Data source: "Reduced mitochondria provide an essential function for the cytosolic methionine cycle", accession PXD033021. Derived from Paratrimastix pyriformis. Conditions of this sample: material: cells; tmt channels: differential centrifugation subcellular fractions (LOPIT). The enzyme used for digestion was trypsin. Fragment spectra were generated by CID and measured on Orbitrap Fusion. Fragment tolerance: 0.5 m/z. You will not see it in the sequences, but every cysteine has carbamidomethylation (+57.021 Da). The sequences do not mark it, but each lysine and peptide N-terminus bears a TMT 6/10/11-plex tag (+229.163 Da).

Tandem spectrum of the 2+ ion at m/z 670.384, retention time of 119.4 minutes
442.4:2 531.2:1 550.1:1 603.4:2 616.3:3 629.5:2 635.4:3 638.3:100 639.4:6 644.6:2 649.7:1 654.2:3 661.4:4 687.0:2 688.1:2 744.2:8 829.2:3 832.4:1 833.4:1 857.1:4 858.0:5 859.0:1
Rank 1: TSLIM[+15.9949]NFLR [0.90]
Modifications: oxidation on M5
Theoretical neutral mass: 1338.7532 Da
Share of listed intensity explained: 3%
Cleavages seen: 0 of 8
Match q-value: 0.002
From protein: E3 ubiquitin-protein ligase HERC2 (PAPYR_6903, A0ABQ8UH86)
Protein's organism: Paratrimastix pyriformis
Order taken from the database: T1-R9
Ion assignments:
661.4,precursor-H2O++